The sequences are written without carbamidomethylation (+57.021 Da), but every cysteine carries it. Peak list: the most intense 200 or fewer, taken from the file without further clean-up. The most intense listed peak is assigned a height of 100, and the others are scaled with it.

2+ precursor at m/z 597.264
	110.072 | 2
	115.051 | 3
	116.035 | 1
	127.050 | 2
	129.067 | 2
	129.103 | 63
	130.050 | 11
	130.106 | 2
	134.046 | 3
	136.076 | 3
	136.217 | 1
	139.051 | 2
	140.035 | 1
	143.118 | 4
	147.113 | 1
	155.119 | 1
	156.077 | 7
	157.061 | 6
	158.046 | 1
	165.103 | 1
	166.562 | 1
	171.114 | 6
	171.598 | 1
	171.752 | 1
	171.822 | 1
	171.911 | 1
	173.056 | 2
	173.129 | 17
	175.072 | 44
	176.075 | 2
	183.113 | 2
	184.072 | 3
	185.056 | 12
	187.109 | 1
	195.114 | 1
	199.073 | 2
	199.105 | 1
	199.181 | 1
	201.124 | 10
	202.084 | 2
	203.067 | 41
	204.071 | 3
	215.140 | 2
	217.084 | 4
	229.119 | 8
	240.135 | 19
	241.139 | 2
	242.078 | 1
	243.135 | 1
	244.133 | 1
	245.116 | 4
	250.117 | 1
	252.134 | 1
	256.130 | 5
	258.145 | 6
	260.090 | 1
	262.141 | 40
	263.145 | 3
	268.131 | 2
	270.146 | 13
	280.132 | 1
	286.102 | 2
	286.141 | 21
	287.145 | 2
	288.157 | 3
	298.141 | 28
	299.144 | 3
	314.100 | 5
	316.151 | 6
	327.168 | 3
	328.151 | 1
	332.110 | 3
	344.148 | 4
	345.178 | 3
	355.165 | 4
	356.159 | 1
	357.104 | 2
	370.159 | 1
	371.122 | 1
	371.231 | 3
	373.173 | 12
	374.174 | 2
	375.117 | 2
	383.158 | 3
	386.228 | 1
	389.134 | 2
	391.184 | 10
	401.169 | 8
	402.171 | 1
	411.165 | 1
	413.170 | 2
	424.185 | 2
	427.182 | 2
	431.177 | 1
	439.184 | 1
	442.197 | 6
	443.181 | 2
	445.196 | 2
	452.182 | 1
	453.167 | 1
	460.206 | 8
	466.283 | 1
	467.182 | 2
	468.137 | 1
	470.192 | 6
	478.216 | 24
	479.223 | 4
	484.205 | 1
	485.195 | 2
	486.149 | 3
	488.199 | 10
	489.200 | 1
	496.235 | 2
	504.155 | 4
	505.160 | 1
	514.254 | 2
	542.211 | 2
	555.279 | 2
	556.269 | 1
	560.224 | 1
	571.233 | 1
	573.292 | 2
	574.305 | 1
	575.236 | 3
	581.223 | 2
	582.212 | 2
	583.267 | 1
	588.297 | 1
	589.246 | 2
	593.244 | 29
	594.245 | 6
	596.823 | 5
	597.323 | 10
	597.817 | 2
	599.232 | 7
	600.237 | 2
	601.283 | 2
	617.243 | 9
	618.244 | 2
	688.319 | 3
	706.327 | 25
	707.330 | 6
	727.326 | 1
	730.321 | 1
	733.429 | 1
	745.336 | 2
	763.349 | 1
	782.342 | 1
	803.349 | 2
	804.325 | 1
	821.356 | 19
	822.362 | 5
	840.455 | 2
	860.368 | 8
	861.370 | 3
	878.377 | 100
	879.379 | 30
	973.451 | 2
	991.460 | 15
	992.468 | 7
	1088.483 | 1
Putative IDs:
#1 DSLGDIDSEKD: high, 99%
Modified residues: none | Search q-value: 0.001 | Species: Homo sapiens | Measured neutral mass: 1192.513 Da | Cleavage: one end was not made by the enzyme
Peak annotations: y8 at 878.377, a2 at 175.072, b2 at 203.067, y2 at 262.141, y8 13C at 879.379, y5 at 593.244, b3-H2O at 298.141, y6 at 706.327, y4 at 478.216, int. LGD at 286.141, int. EK-H2O at 240.135, y7 at 821.356, int. SL-CO at 173.129, y9 at 991.460, b4 at 373.173, b2-H2O at 185.056, int. SL at 201.124, b5 at 488.199, y3 at 391.184, int. GDID at 401.169, int. DI at 229.119, y8-H2O at 860.368, y4-H2O at 460.206, y9 13C at 992.468, int. EK at 258.145, b3 at 316.151, int. LG at 171.114, y5 13C at 594.245, b5-H2O at 470.192, y6 13C at 707.330, int. DSE-H2O at 314.100, y7 13C at 822.362, y2-NH3 at 245.116, int. SE at 217.084, y4 13C at 479.223, b4-H2O at 355.165, int. LG-CO at 143.118, int. DID at 344.148, int. DSE at 332.110, a4 at 345.178, y5-H2O at 575.236, y1 at 134.046, b3-H2O 13C at 299.144, y2 13C at 263.145, y8-H2O 13C at 861.370, y6-H2O at 688.319, b2 13C at 204.071, a3 at 288.157, int. IDSE at 445.196, a6 at 573.292, y9^2 at 496.235, int. SE-H2O at 199.073, a2 13C at 176.075, int. LGD 13C at 287.145, y9-H2O at 973.451, int. SL-H2O at 183.113, b4 13C at 374.174, int. EK-H2O 13C at 241.139, int. GD at 173.056, b8 at 803.349, b6 at 601.283, y8-NH3^2 at 431.177, b5 13C at 489.200, y7-NH3 at 804.325, y1-H2O at 116.035, int. GDID 13C at 402.171, y2-H2O at 244.133

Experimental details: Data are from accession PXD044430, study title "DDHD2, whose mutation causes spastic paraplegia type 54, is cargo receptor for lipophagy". The sample under study is from Homo sapiens. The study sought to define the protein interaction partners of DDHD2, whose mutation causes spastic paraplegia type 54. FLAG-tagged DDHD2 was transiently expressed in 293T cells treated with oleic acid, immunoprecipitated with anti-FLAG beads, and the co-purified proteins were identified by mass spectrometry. Conditions of this sample: strain: 293T; material: cell lysate; genotype: FLAG-DDHD2 overexpression; treatment: oleic acid; extract: anti-FLAG immunoprecipitation. The digest was prepared with trypsin. The spectra come from Orbitrap Fusion Lumos, and fragmentation was by HCD.